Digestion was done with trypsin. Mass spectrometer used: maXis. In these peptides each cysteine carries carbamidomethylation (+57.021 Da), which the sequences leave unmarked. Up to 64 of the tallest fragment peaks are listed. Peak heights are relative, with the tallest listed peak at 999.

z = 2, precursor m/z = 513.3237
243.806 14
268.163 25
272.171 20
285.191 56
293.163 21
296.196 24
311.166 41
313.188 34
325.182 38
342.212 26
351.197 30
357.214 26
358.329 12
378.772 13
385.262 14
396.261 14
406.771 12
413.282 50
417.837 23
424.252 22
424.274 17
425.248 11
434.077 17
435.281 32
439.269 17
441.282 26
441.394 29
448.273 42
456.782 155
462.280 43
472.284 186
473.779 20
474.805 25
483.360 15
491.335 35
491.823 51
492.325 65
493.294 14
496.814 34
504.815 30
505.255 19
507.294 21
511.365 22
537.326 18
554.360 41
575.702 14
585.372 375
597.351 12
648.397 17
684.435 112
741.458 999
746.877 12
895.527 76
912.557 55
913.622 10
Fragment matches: {"272.171": "y2+ +PR", "472.284": "y4+ +SI", "585.372": "y5+ +I", "684.435": "y6+ +V", "741.458": "y7+ +G", "912.557": "y8+ +K(carb)", "456.782": "y8++", "285.191": "b2+ +IK(carb)", "342.212": "b3+ +G", "441.282": "b4+ +V", "554.360": "b5+ +I", "895.527": "y8-NH3+", "448.273": "y8-NH3++", "268.163": "b2-NH3+", "325.182": "b3-NH3+", "424.252": "b4-NH3+", "413.282": "a4+", "504.815": "parent-NH3++", "357.214": "internal GVIS"}
Candidate peptides:
1) IK(carb)GVISIPR, fairly high
Elemental formula: C46H84N14O12 | Precursor mass error: -6.3 ppm | Intensity explained: 74% | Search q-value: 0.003 | Protein match: Apolipoprotein B (APOB, E1BNR0) | Observed mass: 1024.633 Da | Order taken from the database: S6-I7, P8-R9